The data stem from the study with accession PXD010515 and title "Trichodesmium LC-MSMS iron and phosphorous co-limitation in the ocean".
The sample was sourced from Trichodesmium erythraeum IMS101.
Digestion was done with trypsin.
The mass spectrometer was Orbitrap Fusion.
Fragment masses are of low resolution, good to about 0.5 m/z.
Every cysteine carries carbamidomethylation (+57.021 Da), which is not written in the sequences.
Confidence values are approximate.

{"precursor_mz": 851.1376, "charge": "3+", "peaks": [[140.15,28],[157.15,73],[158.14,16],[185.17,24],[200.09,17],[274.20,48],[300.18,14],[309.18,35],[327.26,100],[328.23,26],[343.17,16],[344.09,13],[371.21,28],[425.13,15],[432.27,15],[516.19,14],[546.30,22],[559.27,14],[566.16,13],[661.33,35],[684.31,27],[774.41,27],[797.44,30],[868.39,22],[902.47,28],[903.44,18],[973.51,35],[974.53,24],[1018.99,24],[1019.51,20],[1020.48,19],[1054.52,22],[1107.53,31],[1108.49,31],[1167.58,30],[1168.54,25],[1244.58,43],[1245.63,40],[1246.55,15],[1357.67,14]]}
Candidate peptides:
1. AIADLPSKEELLAQVAGAIN[+0.9840]NIATK [medium]
2. AIADLPSKEELLAQVAGAINN[+0.9840]IATK [very low]
These differ only in where the modification sits.
Protein: Large ribosomal subunit protein uL10 (rplJ, Q119S8); Species: Trichodesmium erythraeum
Peaks accounted for, taking the likeliest candidate:
157.15	a2
973.51	y10
661.33	y6
1167.58	b11
371.21	b4
902.47	y9
774.41	y7
1168.54	b11 13C
974.53	y10 13C
185.17	b2
546.30	y5
1054.52	b10
903.44	y9 13C
343.17	a4
432.27	y4